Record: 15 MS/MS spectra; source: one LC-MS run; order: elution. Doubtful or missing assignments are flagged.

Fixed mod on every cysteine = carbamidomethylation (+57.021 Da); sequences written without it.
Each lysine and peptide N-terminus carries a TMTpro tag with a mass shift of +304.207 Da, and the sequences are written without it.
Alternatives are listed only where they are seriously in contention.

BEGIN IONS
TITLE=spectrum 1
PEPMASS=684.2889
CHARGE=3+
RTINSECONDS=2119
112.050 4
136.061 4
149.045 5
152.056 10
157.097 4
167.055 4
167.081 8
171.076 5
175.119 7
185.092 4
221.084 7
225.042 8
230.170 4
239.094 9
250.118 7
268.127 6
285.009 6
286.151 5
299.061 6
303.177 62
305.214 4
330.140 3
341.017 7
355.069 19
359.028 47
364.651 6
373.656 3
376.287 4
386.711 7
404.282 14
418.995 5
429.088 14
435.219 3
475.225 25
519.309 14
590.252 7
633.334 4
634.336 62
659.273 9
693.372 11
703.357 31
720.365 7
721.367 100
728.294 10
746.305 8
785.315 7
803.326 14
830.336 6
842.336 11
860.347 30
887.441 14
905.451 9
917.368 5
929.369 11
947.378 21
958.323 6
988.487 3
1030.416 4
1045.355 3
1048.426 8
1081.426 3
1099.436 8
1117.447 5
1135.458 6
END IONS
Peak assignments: 175.119 [y1 +R] | 303.177 [y2 +Q] | 475.225 [y4 +GD] | 590.252 [y5 +D] | 958.323 [y9] | 1045.355 [y10 +S] | 404.282 [b1 +V] | 519.309 [b2 +D] | 634.336 [b3 +D] | 721.367 [b4 +S] | 905.451 [b6 +PS] | 286.151 [y2-NH3] | 659.273 [y6-H3PO4] | 330.140 [y6-H3PO4++] | 746.305 [y7-H3PO4] | 373.656 [y7-H3PO4++] | 803.326 [y8-H3PO4] | 860.347 [y9-H3PO4] | 947.378 [y10-H3PO4] | 1048.426 [y11-H3PO4] | 1135.458 [y12-H3PO4] | 703.357 [b4-H2O] | 887.441 [b6-H2O] | 988.487 [b7-H2O] | 376.287 [a1] | 693.372 [a4] | 157.097 [int. SP-CO] | 167.081 [int. SP-H2O] | 185.092 [int. SP] | 305.214 [tag ion]
Sequences that fit:
1) VDDSPSTSGGSS[Phospho]DGDQR (95%)
2) VDDSPSTSGGS[Phospho]SDGDQR (5%)
Modified residues: phosphorylation on S12; Organism: Mus musculus; Neutral mass: 2049.845 Da; Residues the ladder does not order: P5-S6, G9-S12, G14-D15

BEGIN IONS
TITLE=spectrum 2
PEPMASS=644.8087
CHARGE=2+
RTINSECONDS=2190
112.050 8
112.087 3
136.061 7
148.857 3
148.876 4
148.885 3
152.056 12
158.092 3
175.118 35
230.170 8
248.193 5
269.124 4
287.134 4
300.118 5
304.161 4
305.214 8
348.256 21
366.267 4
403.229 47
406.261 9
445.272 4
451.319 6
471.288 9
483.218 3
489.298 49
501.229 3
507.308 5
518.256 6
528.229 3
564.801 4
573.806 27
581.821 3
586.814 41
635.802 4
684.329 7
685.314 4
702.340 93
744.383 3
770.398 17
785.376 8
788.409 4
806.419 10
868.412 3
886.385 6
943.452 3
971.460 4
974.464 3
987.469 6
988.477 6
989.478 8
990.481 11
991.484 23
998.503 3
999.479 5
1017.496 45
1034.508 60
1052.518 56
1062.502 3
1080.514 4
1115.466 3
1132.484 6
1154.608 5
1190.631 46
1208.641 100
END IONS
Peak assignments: 175.118 [y1 +R] | 304.161 [y2 +E] | 403.229 [y3 +V] | 518.256 [y4 +D] | 702.340 [y6 +PS] | 406.261 [b1 +T] | 684.329 [b3 +T[Phospho]P] | 886.385 [b5 +SD] | 158.092 [y1-NH3] | 287.134 [y2-NH3] | 501.229 [y4-NH3] | 685.314 [y6-NH3] | 785.376 [y7-H3PO4] | 489.298 [b2-H3PO4] | 788.409 [b5-H3PO4] | 635.802 [parent-H2O++] | 300.118 [int. PSD] | 528.229 [int. PSDVE] | 112.087 [R-NH3 immonium] | 305.214 [tag ion]
Sequences that fit:
1) TT[Phospho]PSDVER (95%)
Modified residues: phosphorylation on T2; Organism: Mus musculus; Neutral mass: 1287.603 Da; Residues the ladder does not order: none

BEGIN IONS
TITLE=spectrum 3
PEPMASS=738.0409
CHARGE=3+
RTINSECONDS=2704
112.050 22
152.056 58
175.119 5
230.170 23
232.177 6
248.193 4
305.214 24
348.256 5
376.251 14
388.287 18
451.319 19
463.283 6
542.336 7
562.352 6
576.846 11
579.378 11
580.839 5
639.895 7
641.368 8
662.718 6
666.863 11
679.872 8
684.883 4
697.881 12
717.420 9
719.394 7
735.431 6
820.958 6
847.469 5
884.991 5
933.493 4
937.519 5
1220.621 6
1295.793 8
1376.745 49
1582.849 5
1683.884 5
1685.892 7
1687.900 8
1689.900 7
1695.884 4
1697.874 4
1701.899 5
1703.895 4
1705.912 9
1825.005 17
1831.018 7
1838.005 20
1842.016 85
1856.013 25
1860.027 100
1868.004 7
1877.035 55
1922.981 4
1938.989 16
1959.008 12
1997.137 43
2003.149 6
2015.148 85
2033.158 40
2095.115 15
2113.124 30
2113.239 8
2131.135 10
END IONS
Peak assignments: 451.319 [y1 +K] | 579.378 [y2 +Q] | 376.251 [b1 +A] | 463.283 [b2 +S] | 542.336 [b5++ +TSK] | 562.352 [y2-NH3] | 735.431 [y4-H3PO4] | 576.846 [b6-H3PO4++] | 641.368 [b7-H3PO4++] | 684.883 [b8-H3PO4++] | 348.256 [a1] | 305.214 [tag ion]
Sequences that fit:
1) ASTSKS[Phospho]ESS[Phospho]QK (65%)
2) ASTSKS[Phospho]ES[Phospho]SQK (15%)
Neutral mass: 2211.101 Da

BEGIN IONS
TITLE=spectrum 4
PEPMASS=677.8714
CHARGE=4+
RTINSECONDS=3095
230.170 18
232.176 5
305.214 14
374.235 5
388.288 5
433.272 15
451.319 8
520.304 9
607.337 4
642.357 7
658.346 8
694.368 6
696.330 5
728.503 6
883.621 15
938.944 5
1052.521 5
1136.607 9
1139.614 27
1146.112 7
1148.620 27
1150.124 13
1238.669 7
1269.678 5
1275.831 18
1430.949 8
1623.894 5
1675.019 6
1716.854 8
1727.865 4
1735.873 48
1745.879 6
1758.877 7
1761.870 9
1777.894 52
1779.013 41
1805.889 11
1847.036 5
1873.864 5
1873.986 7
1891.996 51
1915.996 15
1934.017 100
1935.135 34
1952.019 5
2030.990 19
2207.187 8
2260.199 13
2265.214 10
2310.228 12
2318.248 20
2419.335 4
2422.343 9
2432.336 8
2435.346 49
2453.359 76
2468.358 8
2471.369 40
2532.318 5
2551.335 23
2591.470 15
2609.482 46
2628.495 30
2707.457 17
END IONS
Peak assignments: 451.319 [y1 +K] | 883.621 [y2 +K] | 1430.949 [y4 +KD] | 1675.019 [y6 +ED] | 433.272 [b1 +Q] | 520.304 [b2 +S] | 607.337 [b3 +S] | 694.368 [b4 +S] | 305.214 [tag ion]
Sequences that fit:
1) QSSSPY[Phospho]EDKDKK (50%)
2) QSSS[Phospho]PYEDKDKK (40%)
Organism: Mus musculus; Neutral mass: 2707.456 Da

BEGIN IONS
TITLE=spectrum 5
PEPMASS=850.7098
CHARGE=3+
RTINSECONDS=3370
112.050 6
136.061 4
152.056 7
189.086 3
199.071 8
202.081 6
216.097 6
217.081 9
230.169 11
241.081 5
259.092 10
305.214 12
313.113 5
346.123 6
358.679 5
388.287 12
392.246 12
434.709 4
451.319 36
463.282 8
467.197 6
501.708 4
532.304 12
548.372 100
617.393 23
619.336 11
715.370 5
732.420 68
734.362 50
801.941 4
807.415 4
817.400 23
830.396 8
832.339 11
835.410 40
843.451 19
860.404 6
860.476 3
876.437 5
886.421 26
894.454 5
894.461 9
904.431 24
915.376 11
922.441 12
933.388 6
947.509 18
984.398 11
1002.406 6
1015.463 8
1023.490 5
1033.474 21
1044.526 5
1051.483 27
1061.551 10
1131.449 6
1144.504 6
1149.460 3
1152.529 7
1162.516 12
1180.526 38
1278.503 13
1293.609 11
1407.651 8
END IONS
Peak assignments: 451.319 [y1 +K] | 548.372 [y2 +P] | 715.370 [y3 +S[Phospho]] | 830.396 [y4 +D] | 392.246 [b1 +S] | 463.282 [b2 +A] | 832.339 [b5 +S[Phospho]SD] | 933.388 [b6 +T] | 1149.460 [b8 +SE] | 1278.503 [b9 +E] | 617.393 [y3-H3PO4] | 732.420 [y4-H3PO4] | 860.476 [y5-H3PO4] | 947.509 [y6-H3PO4] | 1061.551 [y7-H3PO4] | 532.304 [b3-H3PO4] | 619.336 [b4-H3PO4] | 734.362 [b5-H3PO4] | 835.410 [b6-H3PO4] | 915.376 [b6-H2O] | 922.441 [b7-H3PO4] | 1002.406 [b7-H2O] | 1051.483 [b8-H3PO4] | 1131.449 [b8-H2O] | 1180.526 [b9-H3PO4] | 1293.609 [b10-H3PO4] | 1407.651 [b11-H3PO4] | 189.086 [int. TS] | 199.071 [int. DT-H2O] | 202.081 [int. NS] | 216.097 [int. SQ] | 217.081 [int. DT] | 241.081 [int. EE-H2O] | 259.092 [int. EE] | 346.123 [int. SEE] | 305.214 [tag ion]
Sequences that fit:
1) SAS[Phospho]SDTSEELNSQDS[Phospho]PK (75%)
2) SASS[Phospho]DTSEELNSQDS[Phospho]PK (20%)
Organism: Mus musculus; Neutral mass: 2549.108 Da

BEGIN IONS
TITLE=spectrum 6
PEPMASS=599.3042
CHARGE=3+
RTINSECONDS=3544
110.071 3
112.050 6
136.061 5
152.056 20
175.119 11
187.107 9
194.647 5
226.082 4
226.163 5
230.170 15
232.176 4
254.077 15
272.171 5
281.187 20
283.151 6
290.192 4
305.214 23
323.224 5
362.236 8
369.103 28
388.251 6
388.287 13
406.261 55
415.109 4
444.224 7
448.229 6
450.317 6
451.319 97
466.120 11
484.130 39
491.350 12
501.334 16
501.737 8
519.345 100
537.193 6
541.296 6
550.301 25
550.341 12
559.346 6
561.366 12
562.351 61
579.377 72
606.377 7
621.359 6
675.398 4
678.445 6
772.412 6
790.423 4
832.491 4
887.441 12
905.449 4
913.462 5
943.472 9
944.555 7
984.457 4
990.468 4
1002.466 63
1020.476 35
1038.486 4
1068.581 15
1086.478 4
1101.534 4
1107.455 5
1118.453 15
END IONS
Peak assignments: 451.319 [y1 +K] | 226.163 [y1++] | 579.377 [y2 +Q] | 290.192 [y2++] | 678.445 [y3 +V] | 406.261 [b1 +T] | 519.345 [b2 +I] | 606.377 [b3 +S] | 1118.453 [b7] | 561.366 [y2-H2O] | 562.351 [y2-NH3] | 501.334 [b2-H2O] | 675.398 [b4-H3PO4] | 790.423 [b5-H3PO4] | 905.449 [b6-H3PO4] | 1020.476 [b7-H3PO4] | 491.350 [a2] | 305.214 [tag ion]
Sequences that fit:
1) TISS[Phospho]DDDVQK (95%)
Modified residues: phosphorylation on S4; Organism: Mus musculus; Neutral mass: 1794.891 Da; Residues the ladder does not order: S4-D7

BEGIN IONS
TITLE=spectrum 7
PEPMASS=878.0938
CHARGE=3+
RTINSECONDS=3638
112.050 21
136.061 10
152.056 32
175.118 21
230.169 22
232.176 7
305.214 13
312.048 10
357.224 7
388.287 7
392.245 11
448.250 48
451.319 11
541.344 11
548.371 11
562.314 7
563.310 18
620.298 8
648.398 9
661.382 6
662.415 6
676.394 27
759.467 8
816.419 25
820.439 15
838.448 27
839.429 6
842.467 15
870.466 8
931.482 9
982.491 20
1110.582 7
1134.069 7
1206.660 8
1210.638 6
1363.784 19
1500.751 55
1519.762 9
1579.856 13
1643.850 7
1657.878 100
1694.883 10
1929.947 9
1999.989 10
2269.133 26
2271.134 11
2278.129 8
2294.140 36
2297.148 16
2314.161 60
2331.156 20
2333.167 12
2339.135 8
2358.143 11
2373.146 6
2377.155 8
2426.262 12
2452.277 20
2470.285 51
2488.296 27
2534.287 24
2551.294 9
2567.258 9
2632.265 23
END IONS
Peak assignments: 175.118 [y1 +R] | 1643.850 [y12] | 392.245 [b1 +S] | 357.224 [y3-CH4SO] | 541.344 [y5-CH4SO] | 931.482 [y9-CH4SO] | 1363.784 [y10-CH4SO] | 1579.856 [y12-CH4SO] | 1694.883 [y13-CH4SO] | 562.314 [b3-H3PO4] | 661.382 [b4-H3PO4] | 1929.947 [b13-H3PO4] | 2632.265 [parent] | 305.214 [tag ion]
Sequences that fit:
1) STS[Phospho]VDDTDKSSSEAIM[Oxidation]VR (45%)
2) ST[Phospho]SVDDTDKSSSEAIM[Oxidation]VR (40%)
Organism: Mus musculus; Neutral mass: 2631.260 Da

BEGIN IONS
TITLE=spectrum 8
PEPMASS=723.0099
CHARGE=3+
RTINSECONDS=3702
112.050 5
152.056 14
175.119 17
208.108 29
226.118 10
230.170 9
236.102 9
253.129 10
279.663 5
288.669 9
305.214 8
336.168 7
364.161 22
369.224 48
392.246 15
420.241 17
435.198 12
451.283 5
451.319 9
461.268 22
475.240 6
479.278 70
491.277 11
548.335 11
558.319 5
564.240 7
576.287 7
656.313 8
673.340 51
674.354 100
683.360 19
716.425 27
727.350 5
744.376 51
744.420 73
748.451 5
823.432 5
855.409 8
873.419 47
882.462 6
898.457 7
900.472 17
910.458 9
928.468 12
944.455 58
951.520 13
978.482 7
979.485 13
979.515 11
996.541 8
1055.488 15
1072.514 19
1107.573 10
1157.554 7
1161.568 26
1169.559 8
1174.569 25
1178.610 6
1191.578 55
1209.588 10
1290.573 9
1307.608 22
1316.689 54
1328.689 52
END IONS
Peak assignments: 175.119 [y1 +R] | 475.240 [y4 +GGW] | 576.287 [y5 +T] | 673.340 [y6 +P] | 744.376 [y7 +A] | 873.419 [y8 +E] | 944.455 [y9 +A] | 1072.514 [y10 +Q] | 1169.559 [y11 +P] | 392.246 [b1 +S] | 479.278 [b2 +S] | 744.420 [b5 +PPA] | 656.313 [y6-NH3] | 727.350 [y7-NH3] | 855.409 [y8-H2O] | 1055.488 [y10-NH3] | 461.268 [b2-H2O] | 558.319 [b3-H2O] | 900.472 [b7-H3PO4] | 451.283 [a2] | 548.335 [a3] | 716.425 [a5] | 226.118 [int. PQ] | 305.214 [tag ion]
Sequences that fit:
1) SSPPASS[Phospho]PQAEAPTGGWR (70%)
2) SSPPAS[Phospho]SPQAEAPTGGWR (25%)
Organism: Mus musculus; Neutral mass: 2166.008 Da

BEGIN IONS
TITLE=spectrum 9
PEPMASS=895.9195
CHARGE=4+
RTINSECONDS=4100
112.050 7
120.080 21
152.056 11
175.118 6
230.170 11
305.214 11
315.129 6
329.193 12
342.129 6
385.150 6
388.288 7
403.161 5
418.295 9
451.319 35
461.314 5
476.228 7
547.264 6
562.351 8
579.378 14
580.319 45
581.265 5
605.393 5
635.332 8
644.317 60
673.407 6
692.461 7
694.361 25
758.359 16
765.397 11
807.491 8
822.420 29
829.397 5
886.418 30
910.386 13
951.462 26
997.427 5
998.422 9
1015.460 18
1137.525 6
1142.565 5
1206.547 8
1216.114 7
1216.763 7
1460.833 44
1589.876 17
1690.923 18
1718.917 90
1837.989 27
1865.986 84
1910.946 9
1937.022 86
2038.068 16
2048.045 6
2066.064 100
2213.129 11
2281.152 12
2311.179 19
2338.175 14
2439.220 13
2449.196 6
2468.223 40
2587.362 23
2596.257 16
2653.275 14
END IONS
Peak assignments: 175.118 [y1 +R] | 329.193 [y3 +GP] | 476.228 [y4 +M[Oxidation]] | 547.264 [y5 +A] | 644.317 [y6 +P] | 758.359 [y7 +N] | 829.397 [y8 +A] | 886.418 [y9 +G] | 1015.460 [y10 +E] | 461.314 [b1 +R] | 1216.763 [b5] | 673.407 [b6++ +E] | 1460.833 [b7 +D] | 1589.876 [b8 +E] | 1718.917 [b9 +E] | 1865.986 [b10 +F] | 1937.022 [b11 +A] | 2066.064 [b12 +E] | 2213.129 [b13 +F] | 580.319 [y6-CH4SO] | 694.361 [y7-CH4SO] | 765.397 [y8-CH4SO] | 822.420 [y9-CH4SO] | 951.462 [y10-CH4SO] | 1137.525 [y12-CH4SO] | 2048.045 [b12-H2O] | 2468.223 [b16-H3PO4] | 1690.923 [a9] | 1837.989 [a10] | 2038.068 [a12] | 120.080 [F immonium] | 305.214 [tag ion]
Sequences that fit:
1) RPKPEEDEEFAEFS[Phospho]GEEGANPAM[Oxidation]GPR (99%)
Modified residues: phosphorylation on S14 and oxidation on M23; Organism: Mus musculus; Neutral mass: 3579.649 Da; Residues the ladder does not order: P2-E5, S14-E16, G24-P25

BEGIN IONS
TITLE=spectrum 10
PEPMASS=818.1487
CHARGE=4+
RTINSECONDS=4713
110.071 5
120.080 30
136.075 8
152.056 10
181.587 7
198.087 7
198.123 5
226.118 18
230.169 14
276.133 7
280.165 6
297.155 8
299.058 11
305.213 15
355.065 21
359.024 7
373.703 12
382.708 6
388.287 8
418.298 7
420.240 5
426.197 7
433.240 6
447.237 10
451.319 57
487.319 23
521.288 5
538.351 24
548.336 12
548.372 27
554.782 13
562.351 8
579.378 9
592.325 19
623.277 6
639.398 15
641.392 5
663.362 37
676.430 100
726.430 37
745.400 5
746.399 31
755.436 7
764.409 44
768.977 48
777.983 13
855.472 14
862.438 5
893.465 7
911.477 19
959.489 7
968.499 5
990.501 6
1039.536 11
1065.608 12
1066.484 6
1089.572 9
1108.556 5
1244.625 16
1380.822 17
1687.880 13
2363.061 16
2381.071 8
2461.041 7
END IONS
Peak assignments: 451.319 [y1 +K] | 538.351 [y2 +S] | 639.398 [y3 +T] | 726.430 [y4 +S] | 855.472 [y5 +E] | 1065.608 [y7 +PL] | 420.240 [b1 +D] | 521.288 [b2 +T] | 592.325 [b3 +A] | 663.362 [b4 +A] | 764.409 [b5 +T] | 911.477 [b6 +F] | 1039.536 [b7 +Q] | 1687.880 [y13-H2O] | 746.399 [b5-H2O] | 893.465 [b6-H2O] | 1108.556 [b8-H3PO4] | 297.155 [int. PQA] | 426.197 [int. PQAE] | 120.080 [F immonium] | 305.213 [tag ion]
Sequences that fit:
1) DTAATFQS[Phospho]VDGSPQAEQSPLESTSK (55%)
2) DTAATFQSVDGSPQAEQS[Phospho]PLESTSK (25%)
3) DTAATFQSVDGS[Phospho]PQAEQSPLESTSK (15%)
Organism: Mus musculus; Neutral mass: 3268.566 Da

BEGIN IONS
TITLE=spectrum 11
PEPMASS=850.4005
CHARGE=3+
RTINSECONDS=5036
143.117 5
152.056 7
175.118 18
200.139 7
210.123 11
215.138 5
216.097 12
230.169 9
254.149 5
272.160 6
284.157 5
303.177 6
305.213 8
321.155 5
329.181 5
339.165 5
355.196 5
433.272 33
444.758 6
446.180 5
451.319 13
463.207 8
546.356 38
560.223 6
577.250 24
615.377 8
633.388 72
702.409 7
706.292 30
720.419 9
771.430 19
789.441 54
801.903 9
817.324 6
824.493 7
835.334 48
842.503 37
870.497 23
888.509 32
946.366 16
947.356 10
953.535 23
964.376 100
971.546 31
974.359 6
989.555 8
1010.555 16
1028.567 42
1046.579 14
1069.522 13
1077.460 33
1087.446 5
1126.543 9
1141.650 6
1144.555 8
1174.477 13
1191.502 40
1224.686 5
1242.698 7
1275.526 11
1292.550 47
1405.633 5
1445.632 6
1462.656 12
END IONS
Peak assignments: 175.118 [y1 +R] | 303.177 [y2 +Q] | 463.207 [y3 +C] | 577.250 [y4 +N] | 706.292 [y5 +E] | 835.334 [y6 +E] | 964.376 [y7 +E] | 1077.460 [y8 +I] | 1191.502 [y9 +N] | 1292.550 [y10 +T] | 1405.633 [y11 +L] | 1462.656 [y12 +G] | 433.272 [b1 +Q] | 546.356 [b2 +L] | 633.388 [b3 +S] | 720.419 [b4 +S] | 1144.555 [b8] | 446.180 [y3-NH3] | 560.223 [y4-NH3] | 817.324 [y6-H2O] | 946.366 [y7-H2O] | 947.356 [y7-NH3] | 1174.477 [y9-NH3] | 1275.526 [y10-NH3] | 1445.632 [y12-NH3] | 615.377 [b3-H2O] | 702.409 [b4-H2O] | 789.441 [b5-H3PO4] | 888.509 [b6-H3PO4] | 989.555 [b7-H3PO4] | 1069.522 [b7-H2O] | 1046.579 [b8-H3PO4] | 1126.543 [b8-H2O] | 215.138 [int. LT] | 216.097 [int. TN] | 254.149 [int. TGL-H2O] | 272.160 [int. TGL] | 329.181 [int. LTN] | 305.213 [tag ion]
Sequences that fit:
1) QLSSS[Phospho]VTGLTNIEEENCQR (95%)
2) QLSS[Phospho]SVTGLTNIEEENCQR (5%)
Modified residues: phosphorylation on S5; Organism: Mus musculus; Neutral mass: 2548.180 Da; Residues the ladder does not order: S5-T7

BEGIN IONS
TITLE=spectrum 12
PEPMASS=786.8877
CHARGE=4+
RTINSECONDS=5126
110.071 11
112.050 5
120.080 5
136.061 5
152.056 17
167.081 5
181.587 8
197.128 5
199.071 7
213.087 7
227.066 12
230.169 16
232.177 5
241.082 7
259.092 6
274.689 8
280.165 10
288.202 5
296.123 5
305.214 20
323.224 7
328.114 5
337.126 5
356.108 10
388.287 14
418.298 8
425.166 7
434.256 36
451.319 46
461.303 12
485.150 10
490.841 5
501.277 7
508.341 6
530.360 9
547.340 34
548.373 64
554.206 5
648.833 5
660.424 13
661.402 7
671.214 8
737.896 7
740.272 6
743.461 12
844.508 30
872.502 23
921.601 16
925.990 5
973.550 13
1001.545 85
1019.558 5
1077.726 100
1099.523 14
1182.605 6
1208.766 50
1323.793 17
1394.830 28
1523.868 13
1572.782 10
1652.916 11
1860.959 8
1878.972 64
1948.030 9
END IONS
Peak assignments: 451.319 [y1 +K] | 548.373 [y2 +P] | 274.689 [y2++] | 490.841 [y3++ +K] | 1077.726 [y4 +P] | 1208.766 [y5 +M] | 1323.793 [y6 +D] | 1394.830 [y7 +A] | 1523.868 [y8 +E] | 1652.916 [y9 +E] | 434.256 [b1 +E] | 547.340 [b2 +I] | 660.424 [b3 +I] | 1099.523 [b6 +T[Phospho]EE] | 530.360 [y2-H2O] | 925.990 [y11-H3PO4++] | 1948.030 [y12-H3PO4] | 743.461 [b4-H3PO4] | 872.502 [b5-H3PO4] | 1001.545 [b6-H3PO4] | 241.082 [int. EE-H2O] | 259.092 [int. EE] | 661.402 [int. MPK] | 305.214 [tag ion]
Sequences that fit:
1) EIIT[Phospho]EEPS[Phospho]EEEADMPKPK (99%)
Modified residues: phosphorylation on T4 and phosphorylation on S8; Organism: Mus musculus; Neutral mass: 3143.522 Da; Residues the ladder does not order: T4-E6, P7-E9

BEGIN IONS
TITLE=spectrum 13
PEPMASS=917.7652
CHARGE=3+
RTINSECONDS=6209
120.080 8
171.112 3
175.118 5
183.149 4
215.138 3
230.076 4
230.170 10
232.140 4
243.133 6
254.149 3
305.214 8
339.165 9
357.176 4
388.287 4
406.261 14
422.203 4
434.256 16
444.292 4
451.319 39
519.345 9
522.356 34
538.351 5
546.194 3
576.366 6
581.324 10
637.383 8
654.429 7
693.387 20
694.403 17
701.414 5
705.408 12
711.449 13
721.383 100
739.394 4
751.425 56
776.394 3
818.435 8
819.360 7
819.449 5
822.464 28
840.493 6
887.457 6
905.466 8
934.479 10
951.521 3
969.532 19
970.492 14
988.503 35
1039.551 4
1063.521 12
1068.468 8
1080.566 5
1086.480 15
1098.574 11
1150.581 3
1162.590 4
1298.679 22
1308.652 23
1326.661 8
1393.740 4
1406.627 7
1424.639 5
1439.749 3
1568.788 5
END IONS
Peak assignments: 451.319 [y1 +K] | 522.356 [y2 +A] | 637.383 [y3 +D] | 694.403 [y4 +G] | 751.425 [y5 +G] | 822.464 [y6 +A] | 969.532 [y7 +F] | 1098.574 [y8 +E] | 434.256 [b1 +E] | 581.324 [b2 +F] | 819.360 [b4 +S[Phospho]A] | 951.521 [y7-H2O] | 1080.566 [y8-H2O] | 721.383 [b4-H3PO4] | 818.435 [b5-H3PO4] | 905.466 [b6-H3PO4] | 1086.480 [b7-H3PO4] | 406.261 [a1] | 215.138 [int. TL] | 230.076 [int. GGD] | 243.133 [int. LE] | 357.176 [int. PTGT] | 120.080 [F immonium] | 305.214 [tag ion]
Sequences that fit:
1) EFS[Phospho]APST[Phospho]PTGTLEFAGGDAK (75%)
2) EFSAPS[Phospho]T[Phospho]PTGTLEFAGGDAK (15%)
Organism: Mus musculus; Neutral mass: 2750.274 Da

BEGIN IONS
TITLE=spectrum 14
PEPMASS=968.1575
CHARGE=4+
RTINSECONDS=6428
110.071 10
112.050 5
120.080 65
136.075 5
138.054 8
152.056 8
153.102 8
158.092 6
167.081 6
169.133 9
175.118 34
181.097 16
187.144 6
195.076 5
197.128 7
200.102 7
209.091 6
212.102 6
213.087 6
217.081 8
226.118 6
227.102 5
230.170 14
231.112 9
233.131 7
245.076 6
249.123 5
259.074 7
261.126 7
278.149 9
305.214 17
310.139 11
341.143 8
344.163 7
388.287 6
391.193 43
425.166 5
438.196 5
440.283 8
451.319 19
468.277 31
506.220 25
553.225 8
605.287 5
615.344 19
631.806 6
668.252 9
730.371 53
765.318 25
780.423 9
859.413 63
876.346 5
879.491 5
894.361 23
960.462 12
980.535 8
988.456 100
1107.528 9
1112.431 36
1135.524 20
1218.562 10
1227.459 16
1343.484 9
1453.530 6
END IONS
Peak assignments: 175.118 [y1 +R] | 391.193 [y3 +SE] | 506.220 [y4 +D] | 605.287 [y5 +V] | 765.318 [y6 +C] | 894.361 [y7 +E] | 1112.431 [y9 +SM] | 1227.459 [y10 +D] | 468.277 [b1 +Y] | 615.344 [b2 +F] | 730.371 [b3 +D] | 859.413 [b4 +E] | 988.456 [b5 +E] | 1135.524 [b6 +F] | 158.092 [y1-NH3] | 876.346 [y7-H2O] | 1218.562 [b7-H2O] | 440.283 [a1] | 960.462 [a5] | 1107.528 [a6] | 200.102 [int. AQ] | 213.087 [int. PD] | 217.081 [int. SE] | 231.112 [int. FT-H2O] | 233.131 [int. M[Oxidation]I-CO] | 245.076 [int. DE] | 249.123 [int. FT] | 261.126 [int. M[Oxidation]I] | 310.139 [int. PPD] | 341.143 [int. PDQ] | 438.196 [int. PPDQ] | 553.225 [int. PPDQD] | 668.252 [int. PPDQDD] | 120.080 [F immonium] | 136.075 [Y immonium] | 305.214 [tag ion]
Sequences that fit:
1) YFDEEFTAQM[Oxidation]ITIT[Phospho]PPDQDDSMECVDSER (55%)
2) YFDEEFT[Phospho]AQM[Oxidation]ITITPPDQDDSMECVDSER (30%)
3) YFDEEFTAQM[Oxidation]IT[Phospho]ITPPDQDDSMECVDSER (15%)
Organism: Mus musculus; Neutral mass: 3868.601 Da

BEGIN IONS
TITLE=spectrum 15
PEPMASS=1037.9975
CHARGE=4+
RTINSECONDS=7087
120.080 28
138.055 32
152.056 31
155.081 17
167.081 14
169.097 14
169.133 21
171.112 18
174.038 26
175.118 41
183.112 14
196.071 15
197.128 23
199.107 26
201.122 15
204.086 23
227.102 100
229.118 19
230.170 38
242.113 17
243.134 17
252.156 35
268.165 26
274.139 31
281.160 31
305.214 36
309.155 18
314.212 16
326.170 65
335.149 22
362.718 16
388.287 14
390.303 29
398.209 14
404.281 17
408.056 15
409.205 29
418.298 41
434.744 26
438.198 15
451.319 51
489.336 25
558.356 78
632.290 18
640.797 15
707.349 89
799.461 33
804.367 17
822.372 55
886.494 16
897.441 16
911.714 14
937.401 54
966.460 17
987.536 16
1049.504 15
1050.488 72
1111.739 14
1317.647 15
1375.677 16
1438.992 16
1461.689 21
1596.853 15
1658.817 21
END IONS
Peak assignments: 175.118 [y1 +R] | 335.149 [y2 +C] | 707.349 [y6] | 822.372 [y7 +D] | 937.401 [y8 +D] | 1050.488 [y9 +L] | 1317.647 [y12 +PGI] | 1461.689 [y14 +SG] | 418.298 [b1 +L] | 489.336 [b2 +A] | 897.441 [b6] | 804.367 [y7-H2O] | 558.356 [b3-H3PO4] | 799.461 [b6-H3PO4] | 886.494 [b7-H3PO4] | 966.460 [b7-H2O] | 987.536 [b8-H3PO4] | 390.303 [a1] | 242.113 [int. PSG] | 268.165 [int. VAP] | 326.170 [int. PEV] | 305.214 [tag ion]
Sequences that fit:
1) LAS[Phospho]PSGSTSS[Phospho]GLEVVAPEVTSAPVSGPGILDDSATICR (35%)
2) LAS[Phospho]PSGSTS[Phospho]SGLEVVAPEVTSAPVSGPGILDDSATICR (25%)
3) LAS[Phospho]PSGSTSSGLEVVAPEVTS[Phospho]APVSGPGILDDSATICR (15%)
4) LAS[Phospho]PSGSTSSGLEVVAPEVT[Phospho]SAPVSGPGILDDSATICR (5%)
Organism: Mus musculus; Neutral mass: 4147.961 Da

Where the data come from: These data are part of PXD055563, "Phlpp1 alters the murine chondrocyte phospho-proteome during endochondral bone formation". The biological source of the sample is Mus musculus. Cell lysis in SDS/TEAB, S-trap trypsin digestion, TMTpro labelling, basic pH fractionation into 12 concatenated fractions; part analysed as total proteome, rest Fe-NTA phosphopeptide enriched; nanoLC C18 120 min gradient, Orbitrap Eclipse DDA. Experimental condition: material: chondrocytes; extract: phosphopeptide enriched (Fe-NTA); fraction: 01. Protease used: trypsin.